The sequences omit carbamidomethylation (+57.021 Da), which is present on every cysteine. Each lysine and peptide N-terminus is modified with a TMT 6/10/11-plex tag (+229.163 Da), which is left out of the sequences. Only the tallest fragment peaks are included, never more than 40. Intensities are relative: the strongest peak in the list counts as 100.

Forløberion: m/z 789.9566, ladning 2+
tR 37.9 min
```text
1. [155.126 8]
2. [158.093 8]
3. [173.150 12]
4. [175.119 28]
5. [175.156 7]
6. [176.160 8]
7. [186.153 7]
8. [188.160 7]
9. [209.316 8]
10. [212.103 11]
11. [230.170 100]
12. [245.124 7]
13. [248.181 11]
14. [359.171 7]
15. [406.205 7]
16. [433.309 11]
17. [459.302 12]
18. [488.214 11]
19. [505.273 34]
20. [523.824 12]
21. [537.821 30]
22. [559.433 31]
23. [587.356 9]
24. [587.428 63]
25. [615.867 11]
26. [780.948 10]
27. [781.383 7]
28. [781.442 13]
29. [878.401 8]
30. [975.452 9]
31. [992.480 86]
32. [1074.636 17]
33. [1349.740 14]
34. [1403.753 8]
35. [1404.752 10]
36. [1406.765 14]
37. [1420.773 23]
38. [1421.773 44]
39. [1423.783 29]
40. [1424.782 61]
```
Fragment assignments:
y1 +R 175.12
y4 +GSS 406.21
y5 +V 505.27
y7 +FE 781.38
y9 +PN 992.48
b1 +K 587.43
b5 1074.64
b5++ 537.82
b6++ +V 587.36
b7++ +G 615.87
y1-NH3 158.09
y2-NH3 245.12
y8-NH3 878.40
y9-NH3 975.45
a1 559.43
precursor-H2O++ 780.95
precursor-NH3++ 781.44
PN internal 212.10
PNF internal 359.17
PNFE internal 488.21
whole tag 230.17
Call: KPNFEVGSSR (near certain)
Precursor error: +3.5 ppm; Matched intensity: 62%; Backbone bonds with an ion: 6 of 9; Protein's organism: Homo sapiens; Measured neutral mass: 1577.899 Da

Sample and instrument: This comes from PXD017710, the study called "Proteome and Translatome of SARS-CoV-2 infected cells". The sample originates from Homo sapiens. Sample details: run type: fraction series; material: cells; fraction: 6. Enzyme: trypsin. Spectra were recorded on Q Exactive HF using HCD fragmentation.